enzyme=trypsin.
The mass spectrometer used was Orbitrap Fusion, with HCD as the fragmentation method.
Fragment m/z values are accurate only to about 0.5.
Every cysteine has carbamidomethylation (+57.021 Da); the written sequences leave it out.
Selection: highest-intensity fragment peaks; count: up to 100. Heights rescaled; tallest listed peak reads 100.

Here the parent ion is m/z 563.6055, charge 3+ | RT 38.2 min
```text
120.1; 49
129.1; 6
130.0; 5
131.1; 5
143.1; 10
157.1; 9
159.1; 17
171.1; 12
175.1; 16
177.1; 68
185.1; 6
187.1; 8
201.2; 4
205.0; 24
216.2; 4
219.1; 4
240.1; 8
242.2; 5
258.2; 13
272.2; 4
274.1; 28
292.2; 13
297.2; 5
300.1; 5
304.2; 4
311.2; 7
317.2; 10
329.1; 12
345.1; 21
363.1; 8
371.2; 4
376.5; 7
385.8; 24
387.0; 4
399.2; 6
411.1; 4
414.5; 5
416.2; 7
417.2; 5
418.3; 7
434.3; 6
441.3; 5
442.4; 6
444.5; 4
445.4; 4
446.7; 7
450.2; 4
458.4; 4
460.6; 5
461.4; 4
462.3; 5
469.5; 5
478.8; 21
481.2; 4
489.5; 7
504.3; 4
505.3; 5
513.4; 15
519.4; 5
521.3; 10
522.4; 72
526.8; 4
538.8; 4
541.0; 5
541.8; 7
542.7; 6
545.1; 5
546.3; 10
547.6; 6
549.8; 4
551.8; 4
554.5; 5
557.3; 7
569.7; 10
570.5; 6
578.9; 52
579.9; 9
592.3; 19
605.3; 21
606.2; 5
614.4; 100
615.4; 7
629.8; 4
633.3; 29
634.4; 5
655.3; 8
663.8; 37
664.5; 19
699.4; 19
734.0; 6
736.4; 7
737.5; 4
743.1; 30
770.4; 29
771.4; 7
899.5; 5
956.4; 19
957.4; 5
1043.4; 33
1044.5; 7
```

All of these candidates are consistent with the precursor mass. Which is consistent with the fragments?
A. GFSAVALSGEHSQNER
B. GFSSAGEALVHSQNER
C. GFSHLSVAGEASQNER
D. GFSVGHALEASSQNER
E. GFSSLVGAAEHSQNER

A. Count the b and y ions that match: 24 for A, 16 for B, 15 for C, 14 for D and 17 for E.

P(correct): 99%
Ions assigned: immonium F (120.1); y1-H2O (157.1); y1 (175.1); a2 (177.1); b2-H2O (187.1); b2 (205.0); b3-H2O (274.1); b3 (292.2); y2 (304.2); y5^2 (317.2); b4-H2O (345.1); b4 (363.1); y6^2 (385.8); y3 (418.3); b5 (462.3); y8^2 (478.8); y9-H2O^2 (513.4); y9^2 (522.4); y4 (546.3); y10^2 (578.9); y11-H2O^2 (605.3); y11^2 (614.4); y5 (633.3); y5 13C (634.4); y12^2 (663.8); y13^2 (699.4); y14^2 (743.1); y6 (770.4); y6 13C (771.4); y7 (899.5); y8 (956.4); y8 13C (957.4); y9 (1043.4); y9 13C (1044.5)